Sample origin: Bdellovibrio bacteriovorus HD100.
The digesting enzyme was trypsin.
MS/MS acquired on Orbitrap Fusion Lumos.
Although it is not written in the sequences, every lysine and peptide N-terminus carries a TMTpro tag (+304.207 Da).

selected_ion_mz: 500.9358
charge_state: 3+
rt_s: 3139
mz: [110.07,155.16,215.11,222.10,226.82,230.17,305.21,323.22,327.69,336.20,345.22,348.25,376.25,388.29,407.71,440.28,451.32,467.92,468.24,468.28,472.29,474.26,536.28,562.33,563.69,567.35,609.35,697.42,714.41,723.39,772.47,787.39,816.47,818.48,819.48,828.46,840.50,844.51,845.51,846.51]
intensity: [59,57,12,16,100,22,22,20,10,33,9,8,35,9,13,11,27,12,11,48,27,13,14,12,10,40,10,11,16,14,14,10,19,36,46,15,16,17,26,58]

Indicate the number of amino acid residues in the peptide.
9 residues long.

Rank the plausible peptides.
YVFNHTM[Oxidation]LR
Estimated confidence: 0.98
Other candidates: none

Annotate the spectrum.
immonium H: 110.07
tag ion: 305.21
a1: 440.28
b1: 468.28
y4-CH4SO: 472.29
b5-H2O²⁺: 474.26
y4: 536.28
b2: 567.35
y5-CH4SO: 609.35
b3: 714.41
y6-CH4SO: 723.39
y6: 787.39
b4: 828.46

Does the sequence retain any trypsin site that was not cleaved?
None.

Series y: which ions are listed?
y4 and y6.

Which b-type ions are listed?
b1, b2, b3 and b4.

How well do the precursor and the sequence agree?
By calculation the m/z is 500.9366, which means an error of -1.6 ppm.